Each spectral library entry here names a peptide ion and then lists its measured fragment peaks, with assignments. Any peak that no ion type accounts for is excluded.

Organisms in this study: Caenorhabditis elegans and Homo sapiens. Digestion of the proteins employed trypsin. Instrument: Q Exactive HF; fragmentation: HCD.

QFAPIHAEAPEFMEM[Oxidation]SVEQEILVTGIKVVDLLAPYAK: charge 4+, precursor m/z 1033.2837
332.160/15 [int(APY)]
347.171/18 [b3]
374.170/23 [int(PEF)]
478.265/100 [y4]
539.297/9 [b5-H2O]
549.296/24 [y5]
619.316/16 [int(PIHAEA)]
634.250/9 [int(PEFME)]
660.817/8 [b12-H2O^2]
677.343/10 [b6-NH3]
694.370/9 [b6]
748.385/9 [b7-NH3]
775.467/21 [y7]
876.426/11 [b8-H2O]
877.424/23 [b8-NH3]
890.494/11 [y8]
894.455/9 [b8]
947.476/20 [b9-H2O]
948.458/48 [b9-NH3]
965.479/32 [b9]
989.576/8 [y9]
1088.625/9 [y10]
1089.630/10 [y10+i]
1100.128/20 [y20^2]
1173.590/8 [b11-H2O]
1174.549/36 [b11-NH3]
1191.576/14 [b11]
1193.193/11 [y22^2]
1216.733/12 [y11]
1320.636/8 [b12-H2O]
1321.618/24 [b12-NH3]
1338.647/18 [b12]
1386.824/22 [y13]
1452.649/10 [b13-NH3]
1487.898/33 [y14]
1581.706/10 [b14-NH3]
1586.932/17 [y15]
1700.015/11 [y16]
Confidence: 0.90
Alternatives: QFAPIHAEAPEFM[Oxidation]EMSVEQEILVTGIKVVDLLAPYAK - 0.05